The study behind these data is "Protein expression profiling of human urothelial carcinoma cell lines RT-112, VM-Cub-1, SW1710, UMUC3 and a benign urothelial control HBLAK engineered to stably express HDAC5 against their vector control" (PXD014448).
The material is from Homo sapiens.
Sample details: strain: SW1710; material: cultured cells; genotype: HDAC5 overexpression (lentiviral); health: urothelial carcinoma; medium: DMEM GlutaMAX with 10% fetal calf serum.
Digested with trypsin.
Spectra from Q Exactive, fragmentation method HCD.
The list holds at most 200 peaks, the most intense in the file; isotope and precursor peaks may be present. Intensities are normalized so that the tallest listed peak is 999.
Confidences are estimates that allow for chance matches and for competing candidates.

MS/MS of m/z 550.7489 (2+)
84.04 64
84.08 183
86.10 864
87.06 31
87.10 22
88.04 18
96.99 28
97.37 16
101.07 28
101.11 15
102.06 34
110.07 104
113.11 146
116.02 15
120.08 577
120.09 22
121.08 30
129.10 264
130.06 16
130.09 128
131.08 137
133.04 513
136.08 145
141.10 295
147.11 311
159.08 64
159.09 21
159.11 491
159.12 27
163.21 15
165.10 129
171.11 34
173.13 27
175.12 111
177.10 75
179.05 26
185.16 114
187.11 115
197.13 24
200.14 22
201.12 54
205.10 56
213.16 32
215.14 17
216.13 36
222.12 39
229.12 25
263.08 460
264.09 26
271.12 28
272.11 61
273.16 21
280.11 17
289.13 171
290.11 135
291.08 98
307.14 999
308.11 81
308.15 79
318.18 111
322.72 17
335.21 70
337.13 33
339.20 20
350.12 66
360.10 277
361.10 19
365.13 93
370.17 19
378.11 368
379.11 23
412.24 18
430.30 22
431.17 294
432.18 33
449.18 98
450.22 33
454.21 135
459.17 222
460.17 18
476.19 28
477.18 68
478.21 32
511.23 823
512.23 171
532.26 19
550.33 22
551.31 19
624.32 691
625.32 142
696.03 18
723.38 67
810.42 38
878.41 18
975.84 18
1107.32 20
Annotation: 147.11 (y1 +K), 307.14 (y2 +C[Carbamidomethyl]), 454.21 (y3 +F), 511.23 (y4 +G), 624.32 (y5 +L), 723.38 (y6 +V), 810.42 (y7 +S), 291.08 (b2 +C[Pyro-carbamidomethyl]F), 378.11 (b3 +S), 477.18 (b4 +V), 129.10 (y1-H2O), 130.09 (y1-NH3), 289.13 (y2-H2O), 290.11 (y2-NH3), 360.10 (b3-H2O), 459.17 (b4-H2O), 116.02 (a1), 263.08 (a2), 350.12 (a3), 449.18 (a4), 159.11 (internal-SV-CO), 171.11 (internal-LG), 177.10 (internal-GF-CO), 185.16 (internal-VL-CO), 187.11 (internal-SV), 205.10 (internal-GF), 213.16 (internal-VL), 280.11 (internal-FC[Carbamidomethyl]-CO), 308.11 (internal-FC[Carbamidomethyl]), 318.18 (internal-LGF), 365.13 (internal-GFC[Carbamidomethyl]), 478.21 (internal-LGFC[Carbamidomethyl]), 84.08 (imm(K-NH3)), 86.10 (imm(L/I)), 101.11 (imm(K)), 120.08 (imm(F)), 133.04 (imm(C(cam))), 87.10 (imm(L/I) M+1), 121.08 (imm(F) M+1), 264.09 (a2 M+1), 308.15 (y2 M+1), 361.10 (b3-H2O M+1), 379.11 (b3 M+1), 460.17 (b4-H2O M+1), 512.23 (y4 M+1), 625.32 (y5 M+1)
Peptide: C[Pyro-carbamidomethyl]FSVLGFC[Carbamidomethyl]K - medium, 75%; or anything else - very low, 25%